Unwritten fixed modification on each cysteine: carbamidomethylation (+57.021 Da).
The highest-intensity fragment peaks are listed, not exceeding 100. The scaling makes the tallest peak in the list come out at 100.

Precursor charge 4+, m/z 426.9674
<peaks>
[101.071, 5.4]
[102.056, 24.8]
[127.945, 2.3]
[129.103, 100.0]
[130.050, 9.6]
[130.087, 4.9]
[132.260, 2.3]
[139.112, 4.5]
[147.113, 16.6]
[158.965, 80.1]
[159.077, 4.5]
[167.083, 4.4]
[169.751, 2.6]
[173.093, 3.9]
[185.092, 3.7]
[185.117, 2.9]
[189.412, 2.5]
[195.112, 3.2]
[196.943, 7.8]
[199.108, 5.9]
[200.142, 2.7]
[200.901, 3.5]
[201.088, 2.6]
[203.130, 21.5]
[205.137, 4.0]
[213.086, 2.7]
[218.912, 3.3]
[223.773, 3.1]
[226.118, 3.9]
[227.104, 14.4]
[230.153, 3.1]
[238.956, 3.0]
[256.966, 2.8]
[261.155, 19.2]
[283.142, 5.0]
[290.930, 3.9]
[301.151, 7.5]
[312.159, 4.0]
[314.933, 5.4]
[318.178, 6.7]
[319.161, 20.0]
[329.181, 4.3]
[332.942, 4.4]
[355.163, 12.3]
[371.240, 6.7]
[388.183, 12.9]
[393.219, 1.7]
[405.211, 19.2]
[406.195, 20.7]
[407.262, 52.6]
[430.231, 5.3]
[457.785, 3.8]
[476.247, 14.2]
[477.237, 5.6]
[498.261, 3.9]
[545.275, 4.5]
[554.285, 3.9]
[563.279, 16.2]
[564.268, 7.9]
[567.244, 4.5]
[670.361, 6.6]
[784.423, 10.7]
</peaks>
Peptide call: KAETKPEQTESASNGK
Confidence: 99%
Formula: C69H117N21O29
Monoisotopic mass: 1703.8326 Da
Residues the ladder does not order: K1-A2, K5-E7, Q8-E10, N14-G15
Peak identities:
| m/z | ion |
|---|---|
| 101.07 | imm Q |
| 102.06 | imm E |
| 129.10 | y1-18 |
| 130.09 | y1-17 |
| 147.11 | y1 |
| 200.14 | b2 |
| 301.15 | y3-17 |
| 312.16 | b3-17 |
| 318.18 | y3 |
| 329.18 | b3 |
| 355.16 | int(PEQ) |
| 388.18 | y4-17 |
| 405.21 | y4 |
| 430.23 | b4 |
| 476.25 | y5 |
| 498.26 | b9-18^2 |
| 545.28 | y6-18 |
| 563.28 | y6 |
| 784.42 | b7 |

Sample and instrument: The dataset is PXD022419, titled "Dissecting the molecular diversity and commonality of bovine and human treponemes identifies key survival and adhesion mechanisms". Conditions of this sample: organism: Treponema sp. T19; material: cell pellet. The sample was digested using trypsin. Data acquired on Q Exactive.